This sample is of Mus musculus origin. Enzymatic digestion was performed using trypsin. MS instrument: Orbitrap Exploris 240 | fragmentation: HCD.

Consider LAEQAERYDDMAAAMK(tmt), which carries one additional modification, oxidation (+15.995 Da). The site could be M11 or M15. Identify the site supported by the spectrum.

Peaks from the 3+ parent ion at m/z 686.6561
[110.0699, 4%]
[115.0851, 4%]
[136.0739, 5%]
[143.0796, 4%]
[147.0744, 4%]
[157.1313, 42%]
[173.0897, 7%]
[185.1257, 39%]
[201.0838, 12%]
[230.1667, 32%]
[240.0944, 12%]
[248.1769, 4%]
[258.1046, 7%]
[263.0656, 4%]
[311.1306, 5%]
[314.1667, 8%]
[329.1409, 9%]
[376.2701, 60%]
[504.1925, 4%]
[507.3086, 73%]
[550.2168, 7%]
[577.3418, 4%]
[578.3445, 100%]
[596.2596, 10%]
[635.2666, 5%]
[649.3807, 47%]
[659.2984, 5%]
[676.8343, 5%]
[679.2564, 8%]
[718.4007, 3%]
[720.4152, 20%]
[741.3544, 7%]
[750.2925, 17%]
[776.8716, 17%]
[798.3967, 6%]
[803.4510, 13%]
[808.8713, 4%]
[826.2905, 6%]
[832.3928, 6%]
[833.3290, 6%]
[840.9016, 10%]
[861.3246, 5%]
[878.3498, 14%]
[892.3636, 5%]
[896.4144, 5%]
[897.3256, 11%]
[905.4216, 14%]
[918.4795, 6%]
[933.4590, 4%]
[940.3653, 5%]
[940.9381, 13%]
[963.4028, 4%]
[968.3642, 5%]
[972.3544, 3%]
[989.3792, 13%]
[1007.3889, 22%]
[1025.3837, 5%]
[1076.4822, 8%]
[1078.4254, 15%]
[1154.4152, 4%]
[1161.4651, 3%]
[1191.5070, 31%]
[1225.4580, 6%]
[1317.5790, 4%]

LAEQAERYDDM(ox)AAAMK(tmt), with M11 as the site. Judged by y2 at 507.3086, y3 at 578.3445 and y4 at 649.3807, the fit is to M11 and not to M15.

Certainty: 99%
Identified fragments: 376.2701 y1; 507.3086 y2; 578.3445 y3; 649.3807 y4; 720.4152 y5; 808.8713 y12^2; 185.1257 b2; 314.1667 b3; 798.3967 b7; 1076.4822 b9; 1191.5070 b10; 596.2596 b10^2; 803.4510 y6-CH4SO; 918.4795 y7-CH4SO; 776.8716 y12-CH4SO^2; 833.3290 b15-NH3^2; 157.1313 a2; 115.0851 int AA-CO; 143.0796 int AA; 173.0897 int AE-CO; 201.0838 int AE; 240.0944 int EQ-H2O; 258.1046 int EQ; 263.0656 int DM(ox); 311.1306 int AEQ-H2O; 329.1409 int AEQ; 550.2168 int RYDD; 136.0739 Imm-Y; 230.1667 intact tag